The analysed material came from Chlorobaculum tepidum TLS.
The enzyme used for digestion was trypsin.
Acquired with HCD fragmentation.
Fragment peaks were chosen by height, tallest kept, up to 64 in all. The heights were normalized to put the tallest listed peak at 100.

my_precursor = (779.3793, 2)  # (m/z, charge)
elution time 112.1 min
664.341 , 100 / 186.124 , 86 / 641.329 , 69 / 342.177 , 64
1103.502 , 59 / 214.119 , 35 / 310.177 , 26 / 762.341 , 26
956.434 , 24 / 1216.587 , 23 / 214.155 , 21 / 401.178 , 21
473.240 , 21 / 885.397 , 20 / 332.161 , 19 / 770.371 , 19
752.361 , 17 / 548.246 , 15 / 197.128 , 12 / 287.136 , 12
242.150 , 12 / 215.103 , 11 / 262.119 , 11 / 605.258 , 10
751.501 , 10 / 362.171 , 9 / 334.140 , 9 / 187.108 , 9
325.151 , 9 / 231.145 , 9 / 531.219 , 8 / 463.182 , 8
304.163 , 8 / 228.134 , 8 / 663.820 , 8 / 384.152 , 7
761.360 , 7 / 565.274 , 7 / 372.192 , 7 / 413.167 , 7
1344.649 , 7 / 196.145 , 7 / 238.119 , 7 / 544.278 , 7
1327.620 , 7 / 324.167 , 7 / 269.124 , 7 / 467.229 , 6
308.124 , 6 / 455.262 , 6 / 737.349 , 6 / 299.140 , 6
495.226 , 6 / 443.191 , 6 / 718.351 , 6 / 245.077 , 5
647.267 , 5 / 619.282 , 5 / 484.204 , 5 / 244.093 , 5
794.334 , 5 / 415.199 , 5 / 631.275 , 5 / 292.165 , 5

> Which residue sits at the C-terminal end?
That is lysine (K).

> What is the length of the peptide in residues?
The peptide has 13 residues.

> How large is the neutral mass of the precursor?
1556.744 Da, where the mass equals 2 times (m/z − 1.00728).

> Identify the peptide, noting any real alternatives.
NVQIFADEPAYYK
Reliability: 0.99

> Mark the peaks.
186.12 = a2 | 641.33 = y5 | 342.18 = b3 | 1103.50 = y9 | 214.12 = b2 | 310.18 = y2 | 956.43 = y8 | 1216.59 = y10 | 214.16 = int(QI-CO) | 473.24 = y3 | 885.40 = y7 | 332.16 = int(PAY) | 770.37 = y6 | 752.36 = y6-H2O | 242.15 = int(QI) | 334.14 = int(FAD) | 325.15 = b3-NH3 | 463.18 = int(FADE) | 228.13 = int(VQ) | 663.82 = y11-H2O²⁺ | 413.17 = int(ADEP) | 1344.65 = y11 | 544.28 = y4 | 1327.62 = y11-NH3 | 324.17 = b3-H2O | 455.26 = b4 | 495.23 = int(PAYY) | 245.08 = int(DE) | 292.17 = y2-H2O

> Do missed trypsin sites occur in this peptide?
No, none.

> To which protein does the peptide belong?
Gamma-glutamyl phosphate reductase (proA, Q8KCE9), residues 281 to 293.

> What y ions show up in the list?
y2, y3, y4, y5, y6, y7, y8, y9, y10 and y11.